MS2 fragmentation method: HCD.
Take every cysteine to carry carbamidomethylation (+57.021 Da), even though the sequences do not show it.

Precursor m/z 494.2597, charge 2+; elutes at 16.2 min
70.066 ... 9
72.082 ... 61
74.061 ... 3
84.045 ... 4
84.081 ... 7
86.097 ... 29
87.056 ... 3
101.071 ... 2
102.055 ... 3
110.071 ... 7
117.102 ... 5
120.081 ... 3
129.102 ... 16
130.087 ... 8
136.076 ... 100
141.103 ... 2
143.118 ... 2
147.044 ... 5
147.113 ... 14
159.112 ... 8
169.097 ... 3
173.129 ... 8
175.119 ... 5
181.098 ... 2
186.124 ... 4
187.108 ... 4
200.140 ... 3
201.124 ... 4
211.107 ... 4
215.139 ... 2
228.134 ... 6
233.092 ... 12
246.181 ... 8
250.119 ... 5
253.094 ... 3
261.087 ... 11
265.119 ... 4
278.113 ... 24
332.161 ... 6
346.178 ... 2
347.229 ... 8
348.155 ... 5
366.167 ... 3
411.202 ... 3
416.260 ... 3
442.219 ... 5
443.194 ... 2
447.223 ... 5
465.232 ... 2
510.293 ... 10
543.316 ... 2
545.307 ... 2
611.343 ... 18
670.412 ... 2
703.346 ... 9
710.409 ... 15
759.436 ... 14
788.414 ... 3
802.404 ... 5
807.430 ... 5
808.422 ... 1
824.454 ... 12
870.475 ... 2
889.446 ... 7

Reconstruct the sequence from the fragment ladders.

With a charge of 2+, the precursor at m/z 494.2597 amounts to 986.505 Da as a neutral molecule.

The y-ion series, read from the C-terminus, with a start of 19.018 (water plus a proton):
y1 147.113: +128.095 = K
y2 246.181: +99.068 = V
y3 347.229: +101.048 = T
y4 510.293: +163.064 = Y
y5 611.343: +101.050 = T
y6 710.409: +99.066 = V
y7 824.454: +114.045 = N
Going from the last y ion to the whole peptide (MH+): 163.06 = Y

YNVTYTVK matches; calculated mass 986.507 Da.

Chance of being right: 0.99
Peak annotations: [(72.082, "imm V"), (74.061, "imm T"), (84.081, "imm K-NH3"), (87.056, "imm N"), (129.102, "y1-H2O"), (130.087, "y1-NH3"), (136.076, "imm Y"), (147.113, "y1"), (173.129, "internal VT-CO"), (201.124, "internal VT"), (246.181, "y2"), (250.119, "a2"), (261.087, "b2-NH3"), (265.119, "internal TY"), (278.113, "b2"), (347.229, "y3"), (348.155, "internal TYT-H2O"), (366.167, "internal TYT"), (465.232, "internal VTYT"), (510.293, "y4"), (611.343, "y5"), (710.409, "y6"), (807.430, "y7-NH3"), (824.454, "y7")]